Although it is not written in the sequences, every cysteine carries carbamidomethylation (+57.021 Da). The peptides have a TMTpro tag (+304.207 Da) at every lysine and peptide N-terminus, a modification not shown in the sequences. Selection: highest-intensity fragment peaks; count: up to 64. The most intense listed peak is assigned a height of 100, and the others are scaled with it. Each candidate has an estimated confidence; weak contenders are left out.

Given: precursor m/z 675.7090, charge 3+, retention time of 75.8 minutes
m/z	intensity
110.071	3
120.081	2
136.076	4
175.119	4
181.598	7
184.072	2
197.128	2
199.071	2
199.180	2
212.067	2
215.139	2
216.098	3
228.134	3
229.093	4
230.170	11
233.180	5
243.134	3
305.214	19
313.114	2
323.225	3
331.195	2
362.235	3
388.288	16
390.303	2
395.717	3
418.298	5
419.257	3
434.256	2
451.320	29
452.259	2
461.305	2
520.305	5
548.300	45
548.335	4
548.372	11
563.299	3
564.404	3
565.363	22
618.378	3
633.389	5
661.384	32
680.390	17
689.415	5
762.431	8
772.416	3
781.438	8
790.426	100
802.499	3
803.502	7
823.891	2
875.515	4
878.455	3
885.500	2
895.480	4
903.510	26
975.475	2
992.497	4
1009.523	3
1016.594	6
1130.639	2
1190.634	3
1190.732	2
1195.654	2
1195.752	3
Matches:
1. GGEIEILNNTDNK (99%)
Modifications: only the fixed ones | Intensity explained: 73% | Cleavages seen: 12 of 12 | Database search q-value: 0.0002 | Source protein: Ras GTPase-activating-like protein IQGAP2 (Iqgap2, Q3UQ44) | Order not fixed by the main ion series: none
Peak assignments: 451.320 (y1), 565.363 (y2), 680.390 (y3), 781.438 (y4), 895.480 (y5), 1009.523 (y6), 362.235 (b1), 419.257 (b2), 548.300 (b3), 661.384 (b4), 790.426 (b5), 903.510 (b6), 1016.594 (b7), 1130.639 (b8), 548.335 (y2-17), 878.455 (y5-17), 992.497 (y6-17), 772.416 (b5-18), 885.500 (b6-18), 520.305 (a3), 633.389 (a4), 762.431 (a5), 875.515 (a6), 215.139 (internal-EI-28), 216.098 (internal-NT), 228.134 (internal-LN), 229.093 (internal-NN), 243.134 (internal-EI), 305.214 (tag ion)

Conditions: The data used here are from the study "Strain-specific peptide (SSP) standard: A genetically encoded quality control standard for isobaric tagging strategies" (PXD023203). Species sampled: Mus musculus. Mouse liver proteins digested with trypsin, peptides labelled with TMTpro 16-plex, pooled 1:1 across channels, C18 SPE; Orbitrap Eclipse LC-MS with hrMS2, SPS-MS3 or RTS-MS3 acquisition, with or without FAIMS. Sample conditions: material: liver; mixed channels: liver from 8 mouse strains (129S1/SvImJ, A/J, C57BL/6J, CAST/EiJ, NOD/ShiLtJ, NZO/HlLtJ, PWK/PhJ, WSB/EiJ). Peptides were produced with trypsin as the protease. The instrument was Orbitrap Eclipse, and the fragmentation method was HCD.